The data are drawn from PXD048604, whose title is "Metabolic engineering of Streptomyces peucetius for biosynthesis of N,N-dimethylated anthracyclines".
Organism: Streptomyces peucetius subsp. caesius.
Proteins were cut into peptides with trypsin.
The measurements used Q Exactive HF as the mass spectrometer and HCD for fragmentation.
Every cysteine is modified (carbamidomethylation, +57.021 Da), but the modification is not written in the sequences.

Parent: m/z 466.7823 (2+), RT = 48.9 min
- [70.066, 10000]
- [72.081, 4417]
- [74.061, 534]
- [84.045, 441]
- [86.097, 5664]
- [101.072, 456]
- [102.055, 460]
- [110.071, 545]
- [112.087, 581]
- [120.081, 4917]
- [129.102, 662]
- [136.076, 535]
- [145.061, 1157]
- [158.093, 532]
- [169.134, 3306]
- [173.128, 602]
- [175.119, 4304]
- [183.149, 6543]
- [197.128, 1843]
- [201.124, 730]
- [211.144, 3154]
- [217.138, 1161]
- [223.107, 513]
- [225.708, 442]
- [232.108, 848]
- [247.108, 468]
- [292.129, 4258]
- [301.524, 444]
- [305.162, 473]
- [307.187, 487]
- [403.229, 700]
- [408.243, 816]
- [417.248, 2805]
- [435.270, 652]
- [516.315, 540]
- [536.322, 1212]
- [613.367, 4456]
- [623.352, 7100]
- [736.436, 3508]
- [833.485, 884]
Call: VPLSTIFR (confidence 0.99)
Monoisotopic mass: 931.5491 Da
Precursor error: +1.0 ppm
Explained intensity: 78%
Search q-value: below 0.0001
Precursor neutral mass: 931.550 Da
Annotation:
  175.119 y1 +R
  435.270 y3 +IF
  536.322 y4 +T
  623.352 y5 +S
  736.436 y6 +L
  833.485 y7 +P
  417.248 y7++
  197.128 b2 +VP
  158.093 y1-NH3
  305.162 y2-NH3
  408.243 y7-H2O++
  169.134 a2
  173.128 internal LS-CO
  183.149 internal PL-CO
  201.124 internal LS
  211.144 internal PL
  70.066 imm P
  72.081 imm V
  74.061 imm T
  86.097 imm L/I
  112.087 imm R-NH3
  120.081 imm F